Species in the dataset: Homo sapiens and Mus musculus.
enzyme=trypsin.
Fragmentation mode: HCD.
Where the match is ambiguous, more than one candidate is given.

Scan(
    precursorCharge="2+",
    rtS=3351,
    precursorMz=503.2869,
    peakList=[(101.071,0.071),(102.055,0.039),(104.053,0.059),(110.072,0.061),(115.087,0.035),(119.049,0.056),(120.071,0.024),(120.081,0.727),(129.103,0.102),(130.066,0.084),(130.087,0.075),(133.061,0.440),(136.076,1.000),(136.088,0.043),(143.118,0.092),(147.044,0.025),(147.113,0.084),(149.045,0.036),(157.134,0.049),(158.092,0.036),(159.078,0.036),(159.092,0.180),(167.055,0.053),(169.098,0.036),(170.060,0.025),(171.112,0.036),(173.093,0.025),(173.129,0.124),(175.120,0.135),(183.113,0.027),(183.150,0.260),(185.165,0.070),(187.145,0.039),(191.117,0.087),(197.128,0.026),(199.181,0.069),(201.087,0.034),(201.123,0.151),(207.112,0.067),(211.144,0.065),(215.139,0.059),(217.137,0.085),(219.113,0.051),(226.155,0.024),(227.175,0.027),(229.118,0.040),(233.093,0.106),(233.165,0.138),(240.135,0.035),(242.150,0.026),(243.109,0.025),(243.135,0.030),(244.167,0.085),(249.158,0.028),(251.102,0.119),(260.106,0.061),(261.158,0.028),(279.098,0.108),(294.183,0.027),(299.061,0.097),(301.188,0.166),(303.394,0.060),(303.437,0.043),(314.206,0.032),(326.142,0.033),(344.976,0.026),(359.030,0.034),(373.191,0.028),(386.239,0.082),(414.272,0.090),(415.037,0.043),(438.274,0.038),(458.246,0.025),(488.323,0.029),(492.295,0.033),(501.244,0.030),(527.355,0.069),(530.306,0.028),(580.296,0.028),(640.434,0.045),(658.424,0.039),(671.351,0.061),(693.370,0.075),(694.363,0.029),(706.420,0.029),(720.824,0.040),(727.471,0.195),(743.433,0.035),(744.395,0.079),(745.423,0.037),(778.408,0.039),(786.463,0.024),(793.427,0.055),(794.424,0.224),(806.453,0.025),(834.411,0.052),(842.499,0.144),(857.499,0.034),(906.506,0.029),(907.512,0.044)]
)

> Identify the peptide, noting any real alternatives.
YDSLLLGPK, 0.99

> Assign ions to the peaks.
immonium Y 136.08 | y7 727.47 | y3 301.19 | y8 842.50 | a2 251.10 | b2 279.10 | y1-H2O 129.10 | y4 414.27 | y2 244.17 | y1 147.11 | b7-H2O 744.40 | y1-NH3 130.09 | y5 527.36 | y6 640.43 | SLL internal 314.21 | y2-H2O 226.16

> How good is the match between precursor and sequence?
Error in ppm: +5.0 (calculated m/z 503.2844).

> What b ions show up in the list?
b2.

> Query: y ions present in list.
y1, y2, y3, y4, y5, y6, y7 and y8.